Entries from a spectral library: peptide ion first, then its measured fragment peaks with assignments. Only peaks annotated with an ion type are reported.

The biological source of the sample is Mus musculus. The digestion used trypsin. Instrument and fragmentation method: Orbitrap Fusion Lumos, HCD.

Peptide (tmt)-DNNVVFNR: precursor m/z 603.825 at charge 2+
peak 918.487 I=16 "b6";
peak 862.452 I=69 "y7";
peak 845.425 I=14 "y7-17";
peak 771.419 I=66 "b5";
peak 672.351 I=100 "b4";
peak 644.357 I=41 "a4";
peak 595.311 I=33 "prec-17^2+";
peak 573.283 I=86 "b3";
peak 535.298 I=13 "y4";
peak 459.240 I=11 "b2";
peak 436.230 I=11 "y3";
peak 345.197 I=19 "b1";
peak 313.187 I=18 "NVV internal";
peak 272.135 I=16 "y2-17";
peak 230.170 I=76 "intact tag";
peak 175.119 I=56 "y1";
peak 120.081 I=25 "Imm-F"
Confidence in the match: 99%

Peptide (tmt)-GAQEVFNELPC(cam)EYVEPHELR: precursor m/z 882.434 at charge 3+
peak 1429.659 I=100 "y11 isotope";
peak 1428.656 I=67 "y11";
peak 1332.607 I=17 "y10 isotope";
peak 1331.603 I=11 "y10";
peak 1217.635 I=13 "b9";
peak 1172.580 I=16 "y9 isotope";
peak 1171.571 I=12 "y9";
peak 1104.552 I=54 "b8";
peak 1076.558 I=14 "a8";
peak 1042.531 I=25 "y8";
peak 975.508 I=34 "b7";
peak 879.468 I=12 "y7";
peak 861.466 I=37 "b6";
peak 833.472 I=7 "a6";
peak 780.400 I=14 "y6";
peak 714.398 I=92 "b5";
peak 686.403 I=15 "a5";
peak 651.357 I=59 "y5";
peak 634.331 I=8 "y5-17";
peak 615.329 I=88 "b4";
peak 587.335 I=11 "a4";
peak 554.302 I=6 "y4";
peak 550.196 I=7 "PC(cam)EY internal";
peak 486.287 I=20 "b3";
peak 417.246 I=6 "y3";
peak 391.161 I=5 "FNE internal";
peak 387.133 I=16 "PC(cam)E internal";
peak 364.161 I=8 "EPH internal";
peak 358.229 I=11 "b2";
peak 290.081 I=6 "C(cam)E internal";
peak 288.203 I=15 "y2";
peak 287.192 I=7 "b1";
peak 262.119 I=19 "FN internal";
peak 258.090 I=16 "PC(cam) internal";
peak 244.092 I=11 "NE internal";
peak 235.119 I=11 "PH internal";
peak 230.170 I=26 "intact tag";
peak 230.096 I=10 "PC(cam)-28 internal";
peak 226.082 I=10 "NE-18 internal";
peak 175.119 I=12 "y1";
peak 136.075 I=9 "Imm-Y";
peak 120.081 I=35 "Imm-F"
Confidence in the match: 99%